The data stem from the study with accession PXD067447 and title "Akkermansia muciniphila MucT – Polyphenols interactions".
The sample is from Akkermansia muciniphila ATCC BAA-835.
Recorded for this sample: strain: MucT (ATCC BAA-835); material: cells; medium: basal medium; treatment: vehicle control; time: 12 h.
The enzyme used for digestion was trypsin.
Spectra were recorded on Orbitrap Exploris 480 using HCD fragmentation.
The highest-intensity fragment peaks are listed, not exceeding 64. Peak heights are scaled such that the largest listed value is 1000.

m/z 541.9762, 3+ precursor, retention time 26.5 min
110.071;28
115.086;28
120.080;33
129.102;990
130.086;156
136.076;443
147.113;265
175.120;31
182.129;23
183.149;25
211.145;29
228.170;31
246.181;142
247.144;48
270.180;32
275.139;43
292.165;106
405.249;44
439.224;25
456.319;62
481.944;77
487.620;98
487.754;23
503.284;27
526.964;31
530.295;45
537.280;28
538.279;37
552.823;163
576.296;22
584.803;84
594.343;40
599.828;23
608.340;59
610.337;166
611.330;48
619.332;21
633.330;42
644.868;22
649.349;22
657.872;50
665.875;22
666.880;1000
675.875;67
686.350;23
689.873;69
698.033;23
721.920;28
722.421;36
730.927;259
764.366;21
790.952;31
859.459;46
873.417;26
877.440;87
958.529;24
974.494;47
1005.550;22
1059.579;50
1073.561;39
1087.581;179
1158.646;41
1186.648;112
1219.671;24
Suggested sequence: YKLDVERYTPLVK (0.99)
Mods: none
Protein's organism: Akkermansia muciniphila
Order not fixed by the main ion series: V5-T9
Interpreted peaks: y1-H2O at 129.102, y1-NH3 at 130.086, imm(Y) at 136.076, y1 at 147.113, PL-CO internal at 183.149, PL internal at 211.145, y2-H2O at 228.170, y2 at 246.181, y5-H2O++ at 270.180, b2-NH3 at 275.139, b2 at 292.165, b3 at 405.249, y4 at 456.319, y12+++ at 487.620, y9++ at 552.823, b9++ at 584.803, y10++ at 610.337, b10++ at 633.330, y11-H2O++ at 657.872, y11++ at 666.880, b11++ at 689.873, y12-H2O++ at 721.920, y12-H2O++ 13C at 722.421, y12++ at 730.927, y10 at 1219.671